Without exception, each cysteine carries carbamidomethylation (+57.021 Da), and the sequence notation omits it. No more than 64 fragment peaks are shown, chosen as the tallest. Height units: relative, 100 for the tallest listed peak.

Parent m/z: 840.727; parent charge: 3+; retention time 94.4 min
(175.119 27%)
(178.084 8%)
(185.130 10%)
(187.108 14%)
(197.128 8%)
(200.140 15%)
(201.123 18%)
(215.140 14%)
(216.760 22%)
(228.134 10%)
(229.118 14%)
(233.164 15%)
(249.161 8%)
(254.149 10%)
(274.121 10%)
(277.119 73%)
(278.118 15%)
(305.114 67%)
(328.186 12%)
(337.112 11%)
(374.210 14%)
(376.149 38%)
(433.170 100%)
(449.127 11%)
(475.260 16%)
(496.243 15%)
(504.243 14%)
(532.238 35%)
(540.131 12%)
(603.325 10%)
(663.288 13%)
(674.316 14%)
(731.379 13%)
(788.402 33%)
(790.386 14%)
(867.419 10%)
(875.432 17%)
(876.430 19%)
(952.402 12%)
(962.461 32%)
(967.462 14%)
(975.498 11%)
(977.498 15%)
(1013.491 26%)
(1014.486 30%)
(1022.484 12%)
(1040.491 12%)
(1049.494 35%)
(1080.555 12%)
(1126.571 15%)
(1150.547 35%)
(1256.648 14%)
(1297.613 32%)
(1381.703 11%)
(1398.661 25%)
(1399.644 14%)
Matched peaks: 175.119 y1; 197.128 internal-LT-H2O; 215.140 internal-LT; 228.134 internal-AGV; 277.119 a2; 305.114 b2; 374.210 y3; 376.149 b3; 433.170 b4; 475.260 y4; 504.243 a5; 532.238 b5; 603.325 y5; 731.379 y6; 788.402 y7; 875.432 y8; 952.402 b9; 962.461 y9; 1049.494 y10; 1150.547 y11; 1297.613 y12; 1398.661 y13
Likeliest peptide: (+26.02)-DYAGVFSDAGLTFTSSSGQQTAQR
Match confidence: 90%
Close rivals: -
Share of listed intensity explained: 58%
Cleavages seen: 17 of 23
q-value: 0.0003
Taxon: Homo sapiens
Precursor neutral mass: 2519.159 Da
Order not fixed by the main ion series: D1-Y2, F6-A9, G10-L11, A22-Q23

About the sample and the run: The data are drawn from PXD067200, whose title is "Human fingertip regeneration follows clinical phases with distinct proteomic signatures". The sample derives from Homo sapiens. Experimental condition: material: wound fluid; clinical group: fingertip amputation wound; treatment: silicone finger cap. Digestion protease: trypsin. Instrument for these spectra: Q Exactive HF.